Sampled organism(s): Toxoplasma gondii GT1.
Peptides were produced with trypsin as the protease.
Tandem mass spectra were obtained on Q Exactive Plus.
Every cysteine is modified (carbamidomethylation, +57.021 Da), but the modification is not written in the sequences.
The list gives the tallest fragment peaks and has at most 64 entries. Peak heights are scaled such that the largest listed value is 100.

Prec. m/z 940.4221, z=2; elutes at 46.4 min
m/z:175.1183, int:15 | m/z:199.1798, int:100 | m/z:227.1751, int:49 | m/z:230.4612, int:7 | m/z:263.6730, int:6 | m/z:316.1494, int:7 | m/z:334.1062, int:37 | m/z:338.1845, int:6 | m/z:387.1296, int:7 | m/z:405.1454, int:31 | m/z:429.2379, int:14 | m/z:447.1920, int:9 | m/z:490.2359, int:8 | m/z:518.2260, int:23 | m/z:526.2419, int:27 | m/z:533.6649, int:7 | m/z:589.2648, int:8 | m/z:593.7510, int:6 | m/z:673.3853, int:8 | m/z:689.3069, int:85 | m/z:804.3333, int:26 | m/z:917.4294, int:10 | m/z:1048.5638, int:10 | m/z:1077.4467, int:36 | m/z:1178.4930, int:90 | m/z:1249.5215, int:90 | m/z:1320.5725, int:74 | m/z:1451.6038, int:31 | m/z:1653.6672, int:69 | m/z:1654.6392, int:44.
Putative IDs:
#1 IISDMAATCLDYGMYR (0.99)
Modifications: only the fixed ones | Formula: C80H126N20O26S3 | Monoisotopic mass: 1878.8314 Da | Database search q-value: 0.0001 | Protein: DnaK family protein (TGGT1_219310, S7V1R0) | Observed mass: 1878.830 Da
Fragment matches:
m/z:175.1183, int:15, id:y1 | m/z:199.1798, int:100, id:a2 | m/z:227.1751, int:49, id:b2 | m/z:230.4612, int:7, id:unassigned | m/z:263.6730, int:6, id:unassigned | m/z:316.1494, int:7, id:int ISD | m/z:334.1062, int:37, id:int SDM | m/z:338.1845, int:6, id:y2 | m/z:387.1296, int:7, id:unassigned | m/z:405.1454, int:31, id:int SDMA | m/z:429.2379, int:14, id:b4 | m/z:447.1920, int:9, id:int ISDM | m/z:490.2359, int:8, id:unassigned | m/z:518.2260, int:23, id:unassigned | m/z:526.2419, int:27, id:y4 | m/z:533.6649, int:7, id:unassigned | m/z:589.2648, int:8, id:unassigned | m/z:593.7510, int:6, id:unassigned | m/z:673.3853, int:8, id:unassigned | m/z:689.3069, int:85, id:y5 | m/z:804.3333, int:26, id:y6 | m/z:917.4294, int:10, id:y7 | m/z:1048.5638, int:10, id:unassigned | m/z:1077.4467, int:36, id:y8 | m/z:1178.4930, int:90, id:y9 | m/z:1249.5215, int:90, id:y10 | m/z:1320.5725, int:74, id:y11 | m/z:1451.6038, int:31, id:y12 | m/z:1653.6672, int:69, id:y14 | m/z:1654.6392, int:44, id:unassigned.